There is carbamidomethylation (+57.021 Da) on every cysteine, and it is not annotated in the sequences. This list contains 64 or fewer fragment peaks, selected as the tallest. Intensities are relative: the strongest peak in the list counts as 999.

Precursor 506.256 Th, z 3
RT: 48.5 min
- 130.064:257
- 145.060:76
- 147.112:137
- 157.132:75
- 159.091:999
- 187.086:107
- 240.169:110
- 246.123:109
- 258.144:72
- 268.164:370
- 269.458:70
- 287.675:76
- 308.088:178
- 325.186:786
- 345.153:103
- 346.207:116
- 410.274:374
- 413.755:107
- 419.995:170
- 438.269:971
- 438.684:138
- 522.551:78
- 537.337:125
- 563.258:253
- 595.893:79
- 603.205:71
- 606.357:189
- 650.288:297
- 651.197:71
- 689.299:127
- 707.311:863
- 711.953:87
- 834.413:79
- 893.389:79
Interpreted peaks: 145.060 (int. GS) | 147.112 (y1) | 159.091 (imm(W)) | 240.169 (a2) | 258.144 (y2-NH3) | 268.164 (b2) | 325.186 (b3) | 345.153 (y7-H2O++) | 346.207 (y3) | 410.274 (a4) | 438.269 (b4) | 438.684 (y8-NH3++) | 537.337 (b5) | 563.258 (y5) | 606.357 (b6-H2O) | 650.288 (y6) | 689.299 (y7-H2O) | 707.311 (y7) | 893.389 (y8)
Candidate: [Delta:H(2)C(2)]-LQGIVSWGSGCAQK
Chance of being right: 90%
PTMs: an acetaldehyde adduct on the N-terminus | Monoisotopic mass: 1515.7504 Da | Matched intensity: 79% | Bonds covered: 10 of 13 | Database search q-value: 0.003 | Precursor neutral mass: 1515.746 Da

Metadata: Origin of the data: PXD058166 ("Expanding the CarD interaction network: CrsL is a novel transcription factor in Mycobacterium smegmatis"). In terms of species, the sample is from Mycolicibacterium smegmatis. Anti-FLAG M2 resin immunoprecipitation from lysates, elution with 3x FLAG peptide, tryptic digestion; nanoLC on Acclaim PepMap100 50 cm column coupled to Orbitrap Fusion Lumos, label-free. Conditions of this sample: material: cells; genotype: CarD-FLAG; treatment: anhydrotetracycline induction; dose: 1 ng/mL anhydrotetracycline; time: stationary phase (24 h); medium: Middlebrook 7H9 with 0.2% glycerol and 0.05% Tween 80; extract: anti-FLAG immunoprecipitation eluate. Protease for the digest: trypsin. Acquired on Orbitrap Fusion Lumos with HCD.